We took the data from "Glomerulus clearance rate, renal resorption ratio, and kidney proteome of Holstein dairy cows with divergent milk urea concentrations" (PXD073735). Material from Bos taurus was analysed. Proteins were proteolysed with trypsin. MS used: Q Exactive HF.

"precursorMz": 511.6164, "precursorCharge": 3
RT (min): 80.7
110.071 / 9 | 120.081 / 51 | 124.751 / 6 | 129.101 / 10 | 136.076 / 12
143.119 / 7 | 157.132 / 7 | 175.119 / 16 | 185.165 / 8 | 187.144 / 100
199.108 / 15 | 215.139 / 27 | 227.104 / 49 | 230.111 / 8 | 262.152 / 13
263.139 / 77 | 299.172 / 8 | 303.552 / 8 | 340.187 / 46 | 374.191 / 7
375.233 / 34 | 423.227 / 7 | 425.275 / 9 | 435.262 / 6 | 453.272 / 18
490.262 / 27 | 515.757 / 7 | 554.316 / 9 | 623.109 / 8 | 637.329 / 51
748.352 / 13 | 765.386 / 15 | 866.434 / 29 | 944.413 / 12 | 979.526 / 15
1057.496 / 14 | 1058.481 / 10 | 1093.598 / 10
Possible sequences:
1) TLPELITQFDLSR	high
Mods: none; Calculated mass: 1531.8246 Da; Mass error: +1.8 ppm; Explained intensity: 71%; Protein: Nondiscriminating glutamyl-tRNA synthetase EARS2, mitochondrial (EARS2, G3N260); Residues: 330-342; Taxon: Bos taurus; Measured neutral mass: 1531.827 Da
What each peak is:
187.144,a2
120.081,imm. F
637.329,y5
227.104,int(PE)
340.187,int(LPE)
375.233,y3
866.434,y7
490.262,y4
215.139,b2
453.272,int(LPEL)
175.119,y1
765.386,y6
199.108,int(PE-CO)
979.526,y8
262.152,y2
748.352,y6-NH3
554.316,b5
230.111,int(TQ)
374.191,y6-H2O++
423.227,b4-H2O